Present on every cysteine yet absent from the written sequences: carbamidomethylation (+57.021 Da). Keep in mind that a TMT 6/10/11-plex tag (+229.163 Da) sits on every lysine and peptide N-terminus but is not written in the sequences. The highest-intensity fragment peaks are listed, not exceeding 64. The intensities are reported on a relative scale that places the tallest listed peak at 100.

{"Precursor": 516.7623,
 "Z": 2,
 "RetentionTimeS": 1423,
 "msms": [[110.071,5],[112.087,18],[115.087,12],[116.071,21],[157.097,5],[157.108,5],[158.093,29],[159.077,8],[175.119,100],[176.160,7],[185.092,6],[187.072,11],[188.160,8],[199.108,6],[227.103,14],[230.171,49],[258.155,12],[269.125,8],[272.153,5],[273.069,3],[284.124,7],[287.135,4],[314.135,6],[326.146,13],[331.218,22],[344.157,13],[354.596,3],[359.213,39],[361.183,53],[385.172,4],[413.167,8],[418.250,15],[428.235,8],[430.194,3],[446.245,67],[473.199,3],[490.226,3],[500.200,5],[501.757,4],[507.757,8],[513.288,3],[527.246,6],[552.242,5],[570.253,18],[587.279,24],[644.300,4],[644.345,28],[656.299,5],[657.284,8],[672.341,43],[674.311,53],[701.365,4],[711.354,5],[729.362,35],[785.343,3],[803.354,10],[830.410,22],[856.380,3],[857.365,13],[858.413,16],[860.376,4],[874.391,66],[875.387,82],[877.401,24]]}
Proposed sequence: ESPEGER (confidence 0.99)
Modified residues: only the fixed ones | Chemical formula: C39[13C]4H70N11[15N]O17 | Calculated monoisotopic mass: 1031.5086 Da | Share of listed intensity explained: 69% | Peptide ends: one end was not made by the enzyme
Fragment annotation: 112.087 -> imm. R-NH3 | 157.097 -> int SP-CO | 157.108 -> y1-H2O | 158.093 -> y1-NH3 | 159.077 -> int EG-CO | 175.119 -> y1 | 185.092 -> int SP | 187.072 -> int EG | 199.108 -> int PE-CO | 227.103 -> int PE | 230.171 -> whole tag | 284.124 -> int PEG | 287.135 -> y2-NH3 | 314.135 -> int SPE | 331.218 -> a1 | 344.157 -> y3-NH3 | 359.213 -> b1 | 361.183 -> y3 | 413.167 -> int PEGE | 418.250 -> a2 | 428.235 -> b2-H2O | 446.245 -> b2 | 473.199 -> y4-NH3 | 490.226 -> y4 | 507.757 -> p-H2O 2+ | 570.253 -> y5-NH3 | 587.279 -> y5 | 644.345 -> a4 | 656.299 -> y6-H2O | 657.284 -> y6-NH3 | 672.341 -> b4 | 674.311 -> y6 | 701.365 -> a5 | 711.354 -> b5-H2O | 729.362 -> b5 | 830.410 -> a6 | 858.413 -> b6

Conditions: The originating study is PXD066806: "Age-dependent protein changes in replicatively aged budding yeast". Species of origin: Saccharomyces cerevisiae. Sample conditions: strain: BY4743 (diploid); material: isolated nuclei. Protein digestion was performed with trypsin. Acquisition instrument: Q Exactive.